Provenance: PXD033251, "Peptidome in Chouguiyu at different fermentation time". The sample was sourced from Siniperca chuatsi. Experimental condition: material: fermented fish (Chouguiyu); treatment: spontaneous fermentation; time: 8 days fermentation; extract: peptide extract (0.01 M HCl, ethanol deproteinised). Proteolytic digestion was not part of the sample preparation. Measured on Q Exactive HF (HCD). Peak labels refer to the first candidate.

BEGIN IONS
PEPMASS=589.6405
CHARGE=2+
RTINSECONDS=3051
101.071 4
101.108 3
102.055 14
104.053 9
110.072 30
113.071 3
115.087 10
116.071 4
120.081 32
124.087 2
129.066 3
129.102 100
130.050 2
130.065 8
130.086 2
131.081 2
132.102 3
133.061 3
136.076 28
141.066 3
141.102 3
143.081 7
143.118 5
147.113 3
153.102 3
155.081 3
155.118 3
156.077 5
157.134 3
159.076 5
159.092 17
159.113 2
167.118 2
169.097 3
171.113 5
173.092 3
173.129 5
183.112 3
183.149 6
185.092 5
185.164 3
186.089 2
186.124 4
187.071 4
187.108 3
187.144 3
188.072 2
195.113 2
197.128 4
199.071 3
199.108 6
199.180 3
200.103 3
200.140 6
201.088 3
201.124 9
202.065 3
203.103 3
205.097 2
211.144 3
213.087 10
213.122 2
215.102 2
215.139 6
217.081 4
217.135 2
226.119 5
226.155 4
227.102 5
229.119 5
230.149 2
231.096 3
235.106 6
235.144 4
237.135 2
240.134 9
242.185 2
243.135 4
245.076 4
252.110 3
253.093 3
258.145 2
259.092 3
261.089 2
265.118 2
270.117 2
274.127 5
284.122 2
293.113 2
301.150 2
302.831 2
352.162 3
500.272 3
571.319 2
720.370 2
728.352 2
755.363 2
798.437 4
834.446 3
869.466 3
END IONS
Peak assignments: none
Rank 1: unassigned